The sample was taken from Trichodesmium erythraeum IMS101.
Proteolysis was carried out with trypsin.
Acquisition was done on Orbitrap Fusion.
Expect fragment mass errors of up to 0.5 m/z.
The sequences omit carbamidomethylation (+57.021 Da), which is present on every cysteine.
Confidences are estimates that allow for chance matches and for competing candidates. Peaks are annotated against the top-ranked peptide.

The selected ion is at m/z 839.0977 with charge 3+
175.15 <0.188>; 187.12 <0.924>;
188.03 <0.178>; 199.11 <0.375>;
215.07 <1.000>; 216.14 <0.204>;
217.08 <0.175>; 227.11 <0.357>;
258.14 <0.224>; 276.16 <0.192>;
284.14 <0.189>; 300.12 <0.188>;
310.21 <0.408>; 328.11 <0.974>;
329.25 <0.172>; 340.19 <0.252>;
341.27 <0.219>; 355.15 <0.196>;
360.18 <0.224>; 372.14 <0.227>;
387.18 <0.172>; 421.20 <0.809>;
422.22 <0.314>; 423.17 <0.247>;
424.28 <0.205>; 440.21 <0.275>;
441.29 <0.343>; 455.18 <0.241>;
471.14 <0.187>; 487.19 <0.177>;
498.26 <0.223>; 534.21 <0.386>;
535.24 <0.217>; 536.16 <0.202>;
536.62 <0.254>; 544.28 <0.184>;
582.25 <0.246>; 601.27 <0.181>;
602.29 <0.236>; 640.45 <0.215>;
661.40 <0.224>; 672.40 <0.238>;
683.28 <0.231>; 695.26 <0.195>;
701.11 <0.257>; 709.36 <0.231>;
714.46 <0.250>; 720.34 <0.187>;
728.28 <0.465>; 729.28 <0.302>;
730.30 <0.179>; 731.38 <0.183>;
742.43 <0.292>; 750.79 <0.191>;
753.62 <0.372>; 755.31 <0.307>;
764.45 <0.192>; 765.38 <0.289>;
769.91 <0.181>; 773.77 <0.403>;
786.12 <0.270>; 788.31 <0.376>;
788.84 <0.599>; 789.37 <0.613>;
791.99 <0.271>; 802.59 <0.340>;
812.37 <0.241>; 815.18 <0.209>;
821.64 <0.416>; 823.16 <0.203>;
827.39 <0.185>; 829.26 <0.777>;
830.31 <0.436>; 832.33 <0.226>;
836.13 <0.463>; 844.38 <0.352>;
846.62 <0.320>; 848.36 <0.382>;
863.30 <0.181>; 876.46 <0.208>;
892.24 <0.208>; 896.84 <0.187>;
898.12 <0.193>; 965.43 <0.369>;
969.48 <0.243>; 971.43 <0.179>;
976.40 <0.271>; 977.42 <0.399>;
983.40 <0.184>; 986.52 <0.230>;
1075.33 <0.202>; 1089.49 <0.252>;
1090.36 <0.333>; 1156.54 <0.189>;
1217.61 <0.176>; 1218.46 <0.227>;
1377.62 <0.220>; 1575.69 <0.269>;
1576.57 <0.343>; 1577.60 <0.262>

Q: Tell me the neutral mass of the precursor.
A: M = (m/z − 1.00728) × 3 = 2514.271 Da.

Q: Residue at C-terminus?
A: Lysine, K.

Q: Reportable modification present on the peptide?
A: None to report.

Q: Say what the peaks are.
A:
421.20 y4
534.21 y5
728.28 y7
829.26 y8
976.40 y9
1089.49 y10
1217.61 y11
1377.62 y12
1575.69 y14
788.84 y14(2+)
215.07 b2
328.11 b3
441.29 b4
844.38 b15(2+)
1156.54 b21(2+)
187.12 a2
300.12 a3
812.37 b8 or y8-17
422.22 y4 M+1
830.31 y8 M+1

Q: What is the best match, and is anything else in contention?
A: TIILLSGNQPTCQLFTGHIGCGK
Match probability: 99%

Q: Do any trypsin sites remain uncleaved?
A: It has none.

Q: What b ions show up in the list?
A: b2, b3, b4, b15 and b21.

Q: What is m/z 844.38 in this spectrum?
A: Assignment for m/z 844.38: b15(2+), i.e. the first 15 residues (TIILLSGNQPTCQLF), charge 2+.